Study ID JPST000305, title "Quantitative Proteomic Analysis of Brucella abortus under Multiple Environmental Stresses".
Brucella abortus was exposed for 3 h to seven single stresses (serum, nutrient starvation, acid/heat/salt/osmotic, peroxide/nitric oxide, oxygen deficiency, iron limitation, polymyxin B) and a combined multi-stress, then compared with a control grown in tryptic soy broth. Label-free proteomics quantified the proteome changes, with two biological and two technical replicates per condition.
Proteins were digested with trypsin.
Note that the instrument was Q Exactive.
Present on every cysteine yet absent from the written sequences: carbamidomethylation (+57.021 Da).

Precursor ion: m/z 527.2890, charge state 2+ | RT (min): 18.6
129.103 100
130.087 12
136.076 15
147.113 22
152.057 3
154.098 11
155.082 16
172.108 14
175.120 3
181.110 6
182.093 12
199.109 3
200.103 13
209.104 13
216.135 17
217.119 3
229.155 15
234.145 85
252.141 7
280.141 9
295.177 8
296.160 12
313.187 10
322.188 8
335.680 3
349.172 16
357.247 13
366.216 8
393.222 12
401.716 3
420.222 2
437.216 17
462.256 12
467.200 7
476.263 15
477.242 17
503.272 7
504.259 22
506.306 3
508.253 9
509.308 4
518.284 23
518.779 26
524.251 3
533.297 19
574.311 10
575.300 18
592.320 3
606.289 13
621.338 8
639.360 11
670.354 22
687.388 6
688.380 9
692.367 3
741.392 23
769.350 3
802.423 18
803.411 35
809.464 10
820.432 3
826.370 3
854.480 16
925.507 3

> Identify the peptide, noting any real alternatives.
QALAHAIDSK (secure)

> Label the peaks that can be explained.
147.113 y1, 234.145 y2, 349.172 y3, 462.256 y4, 533.297 y5, 670.354 y6, 335.680 y6++, 741.392 y7, 854.480 y8, 925.507 y9, 200.103 b2, 313.187 b3, 592.320 b6, 820.432 b8, 129.103 y1-H2O, 130.087 y1-NH3, 216.135 y2-H2O, 217.119 y2-NH3, 182.093 b2-H2O, 295.177 b3-H2O, 296.160 b3-NH3, 366.216 b4-H2O, 503.272 b5-H2O, 504.259 b5-NH3, 252.141 b5-H2O++, 574.311 b6-H2O, 575.300 b6-NH3, 687.388 b7-H2O, 688.380 b7-NH3, 802.423 b8-H2O, 803.411 b8-NH3, 401.716 b8-H2O++, 172.108 a2, 518.284 precursor-H2O++, 518.779 precursor-NH3++, 181.110 int AH-CO, 209.104 int AH, 280.141 int AHA, 322.188 int LAH, 393.222 int ALAH, 437.216 int HAID